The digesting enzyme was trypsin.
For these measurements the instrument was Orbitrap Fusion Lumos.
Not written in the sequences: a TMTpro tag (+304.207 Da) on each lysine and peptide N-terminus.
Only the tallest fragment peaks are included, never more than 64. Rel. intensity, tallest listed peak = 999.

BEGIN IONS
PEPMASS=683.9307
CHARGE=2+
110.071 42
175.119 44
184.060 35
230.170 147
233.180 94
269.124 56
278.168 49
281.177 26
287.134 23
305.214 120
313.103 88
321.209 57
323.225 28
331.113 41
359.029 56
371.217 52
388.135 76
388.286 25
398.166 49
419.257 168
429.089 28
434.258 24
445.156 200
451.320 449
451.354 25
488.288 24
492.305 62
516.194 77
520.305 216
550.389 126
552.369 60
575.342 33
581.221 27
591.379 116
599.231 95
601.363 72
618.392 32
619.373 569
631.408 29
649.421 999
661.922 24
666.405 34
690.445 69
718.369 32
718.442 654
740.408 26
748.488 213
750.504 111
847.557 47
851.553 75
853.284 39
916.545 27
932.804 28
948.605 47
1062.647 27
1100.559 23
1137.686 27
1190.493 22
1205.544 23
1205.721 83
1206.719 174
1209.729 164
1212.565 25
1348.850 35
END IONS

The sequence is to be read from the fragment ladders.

The precursor appears at m/z 683.9307 with charge 2+; its neutral mass is 1365.847 Da.

Beginning at water plus a proton (19.018), read the y ions from the C-terminus:
y1 451.320: +432.302 = K(+304.21)
y2 552.369: +101.049 = T
y3 649.421: +97.052 = P
y4 748.488: +99.067 = V
y5 847.557: +99.069 = V
y6 948.605: +101.048 = T
Spacing between the final y ion and MH+: 418.25 = N with the terminal +304.21

From a start of one proton (1.007), the b ions read from the N-terminal end:
b1 419.257: +418.250 = N with the terminal +304.21
b2 520.305: +101.048 = T
b3 619.373: +99.068 = V
b4 718.442: +99.069 = V
b6 916.545: +198.103 = possibly P + T (order not shown)
Delta (MH+ - H2O - last b): 432.30 = K(+304.21)

Match = NTVVPTK, mass (calc.) = 1365.848 Da.

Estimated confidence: firm, 99%
Fragment assignments:
| m/z | ion |
|---|---|
| 305.214 | cleaved tag |
| 419.257 | b1 |
| 451.320 | y1 |
| 492.305 | a2 |
| 520.305 | b2 |
| 552.369 | y2 |
| 591.379 | a3 |
| 601.363 | b3-H2O |
| 619.373 | b3 |
| 631.408 | y3-H2O |
| 649.421 | y3 |
| 690.445 | a4 |
| 718.442 | b4 |
| 748.488 | y4 |
| 847.557 | y5 |
| 916.545 | b6 |
| 948.605 | y6 |